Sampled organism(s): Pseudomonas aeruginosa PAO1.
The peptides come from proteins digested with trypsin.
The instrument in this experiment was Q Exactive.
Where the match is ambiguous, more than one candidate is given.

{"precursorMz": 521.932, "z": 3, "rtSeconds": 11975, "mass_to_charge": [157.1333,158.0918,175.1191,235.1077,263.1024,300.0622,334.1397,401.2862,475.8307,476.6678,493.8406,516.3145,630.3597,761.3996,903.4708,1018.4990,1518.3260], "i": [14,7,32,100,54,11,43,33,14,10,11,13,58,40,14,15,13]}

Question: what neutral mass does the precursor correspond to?
With 1.00728 as the proton mass, (m/z − 1.00728) × 3 = 1562.774 Da.

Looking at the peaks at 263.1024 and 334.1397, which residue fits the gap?
Subtraction gives 71.0373, which matches the residue mass of alanine (A) (71.0371).

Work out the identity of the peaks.
235.1077: a2
630.3597: y5
263.1024: b2
334.1397: b3
761.3996: y6
401.2862: y3
175.1191: y1
1018.4990: y9
903.4708: y8
516.3145: y4
158.0918: y1-NH3

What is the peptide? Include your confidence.
DFAIVDAAMNDLIR (high, 99%)

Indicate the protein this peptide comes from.
Diaminopimelate decarboxylase (lysA, P19572), residues 299 to 312.